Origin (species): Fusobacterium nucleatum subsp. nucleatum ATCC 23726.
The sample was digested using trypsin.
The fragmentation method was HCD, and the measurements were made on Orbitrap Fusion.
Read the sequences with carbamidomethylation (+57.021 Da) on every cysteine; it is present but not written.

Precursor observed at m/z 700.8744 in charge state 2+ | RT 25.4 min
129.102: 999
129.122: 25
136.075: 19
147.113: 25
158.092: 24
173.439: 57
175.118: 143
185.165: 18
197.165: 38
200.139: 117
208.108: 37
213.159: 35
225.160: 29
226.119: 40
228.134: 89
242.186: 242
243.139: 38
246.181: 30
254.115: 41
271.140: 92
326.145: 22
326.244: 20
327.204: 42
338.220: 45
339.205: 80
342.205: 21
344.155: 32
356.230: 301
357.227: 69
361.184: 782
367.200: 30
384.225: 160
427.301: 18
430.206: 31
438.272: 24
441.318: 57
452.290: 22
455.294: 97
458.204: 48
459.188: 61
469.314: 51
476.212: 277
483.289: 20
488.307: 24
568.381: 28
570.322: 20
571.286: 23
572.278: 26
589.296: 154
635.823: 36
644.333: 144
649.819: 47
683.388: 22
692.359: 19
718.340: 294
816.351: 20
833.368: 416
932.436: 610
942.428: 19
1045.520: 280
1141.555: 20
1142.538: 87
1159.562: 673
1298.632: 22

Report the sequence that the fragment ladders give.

The precursor, m/z 700.8744 with charge state 2+, has neutral mass 1399.734 Da.

Reading from the C-terminal end, the y series starts at water plus a proton (19.018):
y1 175.118: +156.100 = R
y? 361.184: +186.066 = possibly W, or A + D, or E + G
y? 476.212: +115.028 = possibly D
y? 589.296: +113.084 = L/I
y? 718.340: +129.044 = E
y? 833.368: +115.028 = D
y? 932.436: +99.068 = V
y? 1045.520: +113.084 = L/I
y? 1159.562: +114.042 = N
From the last y ion to the whole peptide (MH+): 241.18 = possibly K + L/I

b series, reading in from the N-terminus, initial value a proton (1.007):
b2 242.186: +241.179 = possibly K + L/I
b3 356.230: +114.044 = N
b4 469.314: +113.084 = L/I
b5 568.381: +99.067 = V

Partial sequence: <241.179>NLVDEL<115.028><186.066>R. L stands for leucine or isoleucine, which have the same mass.

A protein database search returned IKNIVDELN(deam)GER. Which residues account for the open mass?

241.179: IK, 241.179 by calculation
115.028: N(deam), 115.027 by calculation
186.066: GE, 186.064 by calculation
Peptide mass: 1399.731 Da (calculated).

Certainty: firm, 99%
Peak labels:
| m/z | ion |
|---|---|
| 158.092 | y1-NH3 |
| 175.118 | y1 |
| 185.165 | internal IV-CO |
| 200.139 | internal NI-CO |
| 213.159 | internal IV |
| 225.160 | b2-NH3 |
| 228.134 | internal NI |
| 242.186 | b2 |
| 327.204 | internal NIV |
| 338.220 | b3-H2O |
| 339.205 | b3-NH3 |
| 344.155 | y3-NH3 |
| 356.230 | b3 |
| 361.184 | y3 |
| 441.318 | a4 |
| 452.290 | b4-NH3 |
| 458.204 | y4-H2O |
| 459.188 | y4-NH3 |
| 469.314 | b4 |
| 476.212 | y4 |
| 568.381 | b5 |
| 571.286 | y5-H2O |
| 589.296 | y5 |
| 635.823 | y11-NH3²⁺ |
| 644.333 | y11²⁺ |
| 692.359 | precursor-NH3²⁺ |
| 718.340 | y6 |
| 833.368 | y7 |
| 932.436 | y8 |
| 1045.520 | y9 |
| 1141.555 | y10-H2O |
| 1142.538 | y10-NH3 |
| 1159.562 | y10 |